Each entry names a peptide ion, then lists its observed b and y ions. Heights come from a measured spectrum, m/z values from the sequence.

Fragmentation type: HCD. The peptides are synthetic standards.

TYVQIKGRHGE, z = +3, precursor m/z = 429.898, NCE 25
148.060	1	y1
205.082	1	y2
265.118	8	b2
278.135	1	y5 2+
342.141	1	y3
342.183	1	y6 2+
364.187	1	b3
398.725	3	y7 2+
462.754	8	y8 2+
498.242	1	y4
512.288	100	y9 2+
542.307	1	b9 2+
555.263	5	y5
570.817	1	b10 2+
593.820	32	y10 2+
683.358	4	y6
796.442	4	y7
924.501	1	y8

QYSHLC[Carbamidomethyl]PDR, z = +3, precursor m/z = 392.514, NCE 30
175.119	51	y1
194.103	6	y3 2+
274.118	10	y4 2+
290.146	9	y2
387.199	100	y3
442.706	22	y7 2+
524.237	4	y8 2+
547.229	49	y4
629.304	11	b5
660.313	43	y5

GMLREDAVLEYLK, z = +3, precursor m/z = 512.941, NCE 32
147.113	30	y1
189.069	9	b2
229.631	1	b4 2+
260.197	29	y2
302.153	1	b3
333.197	11	y5 2+
351.666	2	b6 2+
382.731	2	y6 2+
387.184	3	b7 2+
423.260	37	y3
436.718	1	b8 2+
458.254	5	b4
552.303	49	y4
587.297	3	b5
618.335	10	y10 2+
665.387	100	y5
674.877	67	y11 2+
702.324	55	b6
740.397	2	y12 2+
764.455	15	y6
773.361	98	b7
835.492	3	y7
872.429	32	b8
950.519	1	y8
985.514	2	b9
1079.562	1	y9
1114.556	2	b10
1277.620	1	b11

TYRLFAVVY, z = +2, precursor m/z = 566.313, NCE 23
182.081	36	y1
265.118	1	b2
281.150	31	y2
376.708	2	b6 2+
380.218	1	y3
421.219	1	b3
426.242	20	b7 2+
451.255	1	y4
475.777	15	b8 2+
534.303	1	b4
681.372	3	b5
752.409	13	b6
851.477	100	b7
867.509	1	y7
950.546	54	b8

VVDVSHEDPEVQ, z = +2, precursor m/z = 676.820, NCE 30
147.076	81	y1
199.144	20	b2
246.145	32	y2
314.171	9	b3
375.187	1	y3
413.239	2	b4
441.204	3	b8 2+
472.240	8	y4
489.730	5	b9 2+
500.271	1	b5
554.251	12	b10 2+
603.786	3	b11 2+
637.330	6	b6
766.373	16	b7
853.369	1	y7
881.400	59	b8
940.401	2	y8
978.453	4	b9
1039.469	1	y9
1107.495	100	b10
1154.496	7	y10
1206.564	40	b11
1253.564	1	y11

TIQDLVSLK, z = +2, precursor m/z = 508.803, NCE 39
147.113	90	y1
215.139	38	b2
260.197	77	y2
347.229	100	y3
446.297	30	y4
559.381	28	y5
674.408	33	y6
802.467	46	y7
915.551	3	y8

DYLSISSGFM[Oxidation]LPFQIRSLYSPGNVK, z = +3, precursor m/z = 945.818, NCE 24
279.098	67	b2
392.182	45	b3
479.214	36	b4
514.298	10	y5
679.330	11	b6
764.394	12	y7
803.441	40	y14 2+
823.383	6	b8
859.983	19	y15 2+
933.501	17	y16 2+
1007.035	24	y17 2+
1035.546	39	y18 2+
1036.530	57	b18 2+
1079.062	38	y19 2+
1122.578	100	y20 2+
1161.577	9	b20 2+
1179.120	20	y21 2+
1222.636	37	y22 2+

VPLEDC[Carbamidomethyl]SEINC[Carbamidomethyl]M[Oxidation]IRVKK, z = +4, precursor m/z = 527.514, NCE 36
147.113	51	y1
197.128	54	b2
275.208	12	y2
310.213	23	b3
374.276	5	y3
395.752	4	y6 2+
439.255	24	b4
475.767	31	y7 2+
530.377	18	y4
532.789	100	y8 2+
554.282	42	b5
589.331	62	y9 2+
643.461	14	y5
653.852	11	y10 2+
697.368	10	y11 2+
714.313	24	b6
790.497	9	y6
801.345	11	b7
930.387	21	b8
950.527	10	y7
1064.570	9	y8

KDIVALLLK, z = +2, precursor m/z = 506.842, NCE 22
147.113	33	y1
244.129	16	b2
260.197	22	y2
357.213	11	b3
373.281	10	y3
377.247	3	b7 2+
433.789	2	b8 2+
456.282	9	b4
486.365	7	y4
527.319	5	b5
557.402	20	y5
640.403	11	b6
656.471	23	y6
753.487	30	b7
769.555	31	y7
866.571	30	b8
884.582	100	y8

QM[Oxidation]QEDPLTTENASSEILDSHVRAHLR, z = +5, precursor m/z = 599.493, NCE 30
175.119	11	y1
276.101	8	b2
364.200	1	y9 3+
401.895	8	y10 3+
404.160	3	b3
439.590	4	y11 3+
444.767	5	y7 2+
488.283	57	y8 2+
511.615	2	y13 3+
533.202	6	b4
545.797	49	y9 2+
564.304	2	y15 3+
602.339	100	y10 2+
645.333	2	y17 3+
648.229	67	b5
658.881	59	y11 2+
712.698	4	y19 3+
723.402	34	y12 2+
745.282	17	b6
750.393	3	y20 3+
766.918	59	y13 2+
810.434	75	y14 2+
845.953	27	y15 2+
858.366	12	b7
902.974	36	y16 2+
967.496	19	y17 2+

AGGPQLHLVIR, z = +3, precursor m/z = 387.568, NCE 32
129.066	28	b2
175.119	30	y1
186.087	4	b3
250.681	1	y4 2+
283.140	10	b4
288.203	17	y2
319.211	20	y5 2+
375.753	7	y6 2+
387.271	40	y3
439.782	5	y7 2+
488.309	35	y8 2+
500.355	56	y4
516.819	13	y9 2+
545.330	17	y10 2+
637.414	100	y5
750.498	58	y6
878.557	22	y7
975.610	1	y8